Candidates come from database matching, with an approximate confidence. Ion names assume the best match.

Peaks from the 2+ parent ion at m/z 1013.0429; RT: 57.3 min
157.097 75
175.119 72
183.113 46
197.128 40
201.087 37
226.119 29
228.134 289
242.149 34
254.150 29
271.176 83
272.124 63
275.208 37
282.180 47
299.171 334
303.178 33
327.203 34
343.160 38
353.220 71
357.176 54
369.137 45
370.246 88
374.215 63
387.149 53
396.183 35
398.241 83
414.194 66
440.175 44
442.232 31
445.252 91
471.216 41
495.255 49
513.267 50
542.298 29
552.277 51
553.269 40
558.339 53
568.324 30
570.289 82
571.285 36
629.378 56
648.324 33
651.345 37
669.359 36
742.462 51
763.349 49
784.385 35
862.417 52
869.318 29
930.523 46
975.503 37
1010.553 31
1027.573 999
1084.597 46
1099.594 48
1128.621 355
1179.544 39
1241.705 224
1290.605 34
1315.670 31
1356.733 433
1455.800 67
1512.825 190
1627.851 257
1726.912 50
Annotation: 1027.573: y(10), 1356.733: y(13), 1128.621: y(11), 299.171: b(4), 228.134: b(3), 1627.851: y(16), 1241.705: y(12), 1512.825: y(15), 445.252: y(4), 370.246: a(5), 398.241: b(5), 271.176: a(4), 570.289: b(7), 157.097: b(2), 175.119: y(1), 1455.800: y(14), 374.215: y(3), 272.124: internal VDG, 629.378: y(6), 357.176: internal AAVD, 387.149: internal DGVD, 558.339: y(5), 552.277: b(7)-H2O, 742.462: y(7), 1726.912: y(17), 513.267: b(6), 495.255: b(6)-H2O, 930.523: y(9), 343.160: internal AVDG, 651.345: b(8)-H2O, 669.359: b(8), 784.385: b(9), 242.149: internal VAA, 327.203: internal ALAA, 303.178: y(2), 1010.553: y(10)-NH3, 542.298: a(7)
Proposed peptide: GVAAVDGVDLTPGMLALAAQR (0.99)
Monoisotopic mass: 2024.0725 Da | Intensity explained: 81% | Bond coverage: 18 of 20 | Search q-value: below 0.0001 | Protein: Methyltransferase type 11 domain-containing protein (FRAAL6791, Q0RAX6) | Species: Frankia alni

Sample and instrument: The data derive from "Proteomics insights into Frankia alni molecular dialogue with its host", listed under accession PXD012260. Species of origin: Frankia alni ACN14a. Cleaved with trypsin. Acquisition instrument: Q Exactive.